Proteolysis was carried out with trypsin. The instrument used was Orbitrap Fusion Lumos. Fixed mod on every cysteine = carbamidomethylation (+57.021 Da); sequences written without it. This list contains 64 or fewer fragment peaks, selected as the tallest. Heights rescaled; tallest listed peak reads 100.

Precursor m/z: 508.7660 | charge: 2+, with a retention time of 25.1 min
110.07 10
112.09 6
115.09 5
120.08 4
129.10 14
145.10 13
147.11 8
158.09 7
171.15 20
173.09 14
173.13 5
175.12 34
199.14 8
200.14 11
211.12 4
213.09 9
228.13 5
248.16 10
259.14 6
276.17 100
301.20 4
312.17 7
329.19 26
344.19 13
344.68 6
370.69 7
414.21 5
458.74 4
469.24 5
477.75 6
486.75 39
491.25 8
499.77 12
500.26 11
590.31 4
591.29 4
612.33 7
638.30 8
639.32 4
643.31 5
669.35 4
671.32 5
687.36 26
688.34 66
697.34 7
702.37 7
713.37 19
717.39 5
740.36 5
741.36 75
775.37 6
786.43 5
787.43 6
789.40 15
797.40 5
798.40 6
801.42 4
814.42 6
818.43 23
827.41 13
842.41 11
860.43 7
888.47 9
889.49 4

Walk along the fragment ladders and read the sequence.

Precursor m/z = 508.7660, charge = 2+, neutral mass = 1015.517 Da.

From a start of water plus a proton (19.018), the y ions read from the C-terminal end:
y1 175.12: +156.10 = R
y2 276.17: +101.05 = T
y4 591.29: +315.12 = a gap (could be E + W, in either order)
y5 688.34: +97.05 = P
From the last y ion to the whole peptide (MH+): 328.18 = a gap that this step does not resolve

The b-ion series, read from the N-terminus, with a start of 1.007 (one proton):
b2 173.09: +172.08 = a gap (could be A + T, in either order)
b3 329.19: +156.10 = R
b5 612.33: +283.14 = a gap (could be P + W, in either order)
b6 741.36: +129.03 = E
b7 842.41: +101.05 = T
Step from the last b ion to MH+ less water: 156.10 = R

Across the two ladders, b 612.33 to the complement of y 591.29: 186.09 = W

Combined: [172.08]RPWETR. These steps give only the mass of each gap.

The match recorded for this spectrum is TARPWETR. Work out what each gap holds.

TA accounts for the 172.08 gap (calc. 172.085).
The peptide's calculated mass is 1015.520 Da.

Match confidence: 99%
Fragment annotation:
y1 +R	175.12
y2 +T	276.17
y4 +WE	591.29
y5 +P	688.34
y5^2+	344.68
b2 +TA	173.09
b3 +R	329.19
b5 +PW	612.33
b6 +E	741.36
b7 +T	842.41
y1-NH3	158.09
y2-NH3	259.14
y5-NH3	671.32
y6-NH3	827.41
y6-NH3^2+	414.21
b3-NH3	312.17
a2	145.10
a3	301.20
a6	713.37
a7	814.42
prec-H2O^2+	499.77
prec-NH3^2+	500.26
R-NH3 immonium	112.09